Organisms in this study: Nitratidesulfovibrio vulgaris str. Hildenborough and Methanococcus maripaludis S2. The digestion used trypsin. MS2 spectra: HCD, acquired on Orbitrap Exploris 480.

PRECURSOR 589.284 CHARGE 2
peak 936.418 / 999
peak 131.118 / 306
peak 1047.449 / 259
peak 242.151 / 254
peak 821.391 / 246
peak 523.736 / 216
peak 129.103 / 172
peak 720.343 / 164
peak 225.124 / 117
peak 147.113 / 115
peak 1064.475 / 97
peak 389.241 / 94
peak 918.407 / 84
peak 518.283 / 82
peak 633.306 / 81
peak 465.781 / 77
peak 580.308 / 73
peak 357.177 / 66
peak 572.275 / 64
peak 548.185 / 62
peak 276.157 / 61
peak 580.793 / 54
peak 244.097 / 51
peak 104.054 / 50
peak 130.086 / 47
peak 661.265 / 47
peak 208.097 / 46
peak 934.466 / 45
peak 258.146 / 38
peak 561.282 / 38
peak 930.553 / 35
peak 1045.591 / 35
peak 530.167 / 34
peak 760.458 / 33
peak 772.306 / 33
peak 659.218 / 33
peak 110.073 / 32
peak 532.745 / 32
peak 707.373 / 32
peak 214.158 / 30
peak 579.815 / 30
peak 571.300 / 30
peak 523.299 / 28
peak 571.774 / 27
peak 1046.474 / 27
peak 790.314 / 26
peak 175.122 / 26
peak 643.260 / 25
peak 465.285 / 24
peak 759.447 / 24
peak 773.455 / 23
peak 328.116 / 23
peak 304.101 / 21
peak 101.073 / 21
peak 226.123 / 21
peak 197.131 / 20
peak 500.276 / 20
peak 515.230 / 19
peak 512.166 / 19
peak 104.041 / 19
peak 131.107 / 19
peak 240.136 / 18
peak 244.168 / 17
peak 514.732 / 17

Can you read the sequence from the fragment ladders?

The 2+ precursor ion, m/z 589.284, has neutral mass 1176.553 Da.

Reading the y ions from the C-terminus, with water plus a proton (19.018) as the start:
y1 147.113: +128.095 = K
y2 276.157: +129.044 = E
y3 389.241: +113.084 = L/I
y4 518.283: +129.042 = E
y5 633.306: +115.023 = D
y6 720.343: +87.037 = S
y7 821.391: +101.048 = T
y8 936.418: +115.027 = D
y9 1064.475: +128.057 = Q
Last y ion to whole peptide (MH+): 113.09 = L/I

From the N-terminus, the b series, with one proton (1.007) as its origin:
b2 242.151: +241.144 = a gap, perhaps L/I + Q
b3 357.177: +115.026 = D

Sequence matched: LQDTSDELEK (theoretical mass 1176.551 Da). The mass differences alone cannot distinguish L from I.

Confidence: 0.99
Ion assignments:
936.418: y8
1047.449: y9-17
242.151: b2
821.391: y7
523.736: y9-18^2
129.103: y1-18
720.343: y6
225.124: b2-17
147.113: y1
1064.475: y9
389.241: y3
918.407: y8-18
518.283: y4
633.306: y5
357.177: b3
276.157: y2
130.086: y1-17
258.146: y2-18
772.306: b7-17
532.745: y9^2
214.158: a2
1046.474: y9-18
643.260: b6-17
500.276: y4-18